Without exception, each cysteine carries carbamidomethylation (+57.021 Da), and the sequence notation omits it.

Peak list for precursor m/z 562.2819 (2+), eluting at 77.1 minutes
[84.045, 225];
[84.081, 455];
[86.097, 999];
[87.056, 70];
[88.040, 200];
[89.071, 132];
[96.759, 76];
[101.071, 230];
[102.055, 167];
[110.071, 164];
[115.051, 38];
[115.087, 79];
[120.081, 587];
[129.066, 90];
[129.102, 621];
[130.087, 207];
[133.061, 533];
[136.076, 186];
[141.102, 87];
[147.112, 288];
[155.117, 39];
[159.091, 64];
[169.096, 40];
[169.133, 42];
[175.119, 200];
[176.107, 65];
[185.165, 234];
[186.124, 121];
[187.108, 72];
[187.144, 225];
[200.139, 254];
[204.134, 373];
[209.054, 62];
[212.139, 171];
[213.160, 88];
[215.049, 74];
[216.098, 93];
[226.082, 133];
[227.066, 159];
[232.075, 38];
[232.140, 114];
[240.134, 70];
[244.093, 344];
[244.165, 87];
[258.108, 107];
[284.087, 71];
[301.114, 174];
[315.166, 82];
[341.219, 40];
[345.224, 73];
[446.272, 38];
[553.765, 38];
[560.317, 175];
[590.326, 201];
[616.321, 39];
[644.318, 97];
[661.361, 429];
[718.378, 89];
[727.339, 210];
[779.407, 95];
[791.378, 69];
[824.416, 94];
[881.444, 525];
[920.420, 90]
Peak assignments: {"L/I immonium": 86.10, "y1-H2O": 129.10, "F immonium": 120.08, "K-NH3 immonium": 84.08, "y2": 204.13, "y1": 147.11, "E-H2O immonium": 84.05, "y1-NH3": 130.09, "D immonium": 88.04, "E immonium": 102.06, "y2-H2O": 186.12, "b5": 644.32, "b7": 920.42, "y3-H2O": 315.17, "y2-NH3": 187.11, "b6": 791.38, "a5": 616.32, "p-NH3(2+)": 553.77}
Proposed sequence: RDVCIFEGK
Estimated confidence: 0.99
Elemental formula: C48H78N14O15S
Precursor mass error: +0.1 ppm
Share of listed intensity explained: 42%
Cleavages seen: 4 of 8
Source protein: VWFC domain-containing protein (TRIADDRAFT_64394, B3SCG0)
Probable co-eluting peptide: DQGYTNTLGR (2+), giving y1 175.12, y2 232.14, b2 244.09, b3 301.11, y3 345.22, y4 446.27, y5 560.32, y6 661.36, y8 881.44

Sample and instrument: The sample analysed here came from Trichoplax sp. H2. Recorded for this sample: material: whole animals. Digestion of the proteins employed trypsin. Setup: Q Exactive, HCD.